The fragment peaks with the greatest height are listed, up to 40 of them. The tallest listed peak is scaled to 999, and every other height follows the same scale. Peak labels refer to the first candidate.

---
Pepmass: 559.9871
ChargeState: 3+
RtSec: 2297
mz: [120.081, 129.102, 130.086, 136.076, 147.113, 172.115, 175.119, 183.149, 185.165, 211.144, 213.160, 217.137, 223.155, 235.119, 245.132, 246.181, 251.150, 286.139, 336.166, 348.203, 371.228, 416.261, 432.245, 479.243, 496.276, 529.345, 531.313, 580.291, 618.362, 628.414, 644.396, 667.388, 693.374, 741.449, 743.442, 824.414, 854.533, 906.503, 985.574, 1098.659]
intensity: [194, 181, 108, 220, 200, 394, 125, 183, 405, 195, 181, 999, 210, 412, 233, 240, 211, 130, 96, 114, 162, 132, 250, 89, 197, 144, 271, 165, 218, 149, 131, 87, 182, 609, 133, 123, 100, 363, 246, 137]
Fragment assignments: 129.102 [y1-H2O] | 130.086 [y1-NH3] | 147.113 [y1] | 183.149 [int IP-CO] | 185.165 [int LV-CO] | 211.144 [int IP] | 213.160 [int LV] | 217.137 [a2] | 223.155 [int HI-CO] | 235.119 [int PH] | 245.132 [b2] | 246.181 [y2] | 251.150 [int HI] | 286.139 [int VGE] | 336.166 [int TPH] | 348.203 [int PHI] | 371.228 [y7++] | 432.245 [y4] | 479.243 [int PHIM] | 496.276 [int PLVGE] | 531.313 [y5] | 580.291 [b5] | 618.362 [y11++] | 644.396 [y6] | 693.374 [b6] | 741.449 [y7] | 824.414 [b7] | 854.533 [y8] | 985.574 [y9] | 1098.659 [y10]
Leading candidate: MITPHIMIPLVGEVK
Reliability: confident, 99%
Close rivals: none
Modifications: none | Elemental formula: C77H132N18O19S2 | Theoretical neutral mass: 1676.9358 Da | Intensity explained: 78% | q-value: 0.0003 | Stretches of unproven order: M1-I2, T3-P4, G12-E13

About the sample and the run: Protease used: trypsin. MS/MS on Q Exactive, fragmentation by HCD.